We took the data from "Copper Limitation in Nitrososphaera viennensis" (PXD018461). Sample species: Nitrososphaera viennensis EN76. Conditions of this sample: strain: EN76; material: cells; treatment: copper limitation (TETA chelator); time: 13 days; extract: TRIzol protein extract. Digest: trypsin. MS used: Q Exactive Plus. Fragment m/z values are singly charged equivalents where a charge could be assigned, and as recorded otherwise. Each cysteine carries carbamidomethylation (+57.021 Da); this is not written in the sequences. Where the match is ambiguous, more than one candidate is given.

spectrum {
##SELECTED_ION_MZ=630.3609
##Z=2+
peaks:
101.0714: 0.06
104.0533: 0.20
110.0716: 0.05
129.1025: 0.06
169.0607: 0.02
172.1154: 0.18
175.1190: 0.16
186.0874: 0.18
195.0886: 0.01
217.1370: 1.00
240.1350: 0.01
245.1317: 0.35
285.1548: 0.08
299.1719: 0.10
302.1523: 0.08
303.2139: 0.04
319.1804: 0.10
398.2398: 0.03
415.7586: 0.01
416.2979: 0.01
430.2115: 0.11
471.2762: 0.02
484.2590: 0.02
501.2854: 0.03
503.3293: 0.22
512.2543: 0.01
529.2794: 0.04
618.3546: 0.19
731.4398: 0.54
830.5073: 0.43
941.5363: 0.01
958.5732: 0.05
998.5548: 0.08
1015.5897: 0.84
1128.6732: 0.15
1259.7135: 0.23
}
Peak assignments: 217.1370 a2 | 1015.5897 y9 | 731.4398 y6 | 830.5073 y7 | 245.1317 b2 | 1259.7135 precursor | 503.3293 y4 | 104.0533 immonium M | 618.3546 y5 | 186.0874 internal GQ | 175.1190 y1 | 1128.6732 y10 | 430.2115 b4 | 299.1719 internal LGQ | 302.1523 b3 | 998.5548 y9-17 | 285.1548 internal GQV | 101.0714 immonium Q | 958.5732 y8 | 303.2139 y2 | 529.2794 b5 | 398.2398 internal LGQV | 501.2854 a5 | 471.2762 y8-17^2 | 941.5363 y8-17 | 512.2543 b5-17 | 415.7586 y7^2 | 416.2979 y3
Rank 1: MLGQVLDSLKR
Posterior probability: 99%
PTMs: none | Calculated mass: 1258.7067 Da | From protein: Uncharacterized protein (NVIE_002240, A0A060HCG6) | Location: 71-81 | Taxon: Nitrososphaera viennensis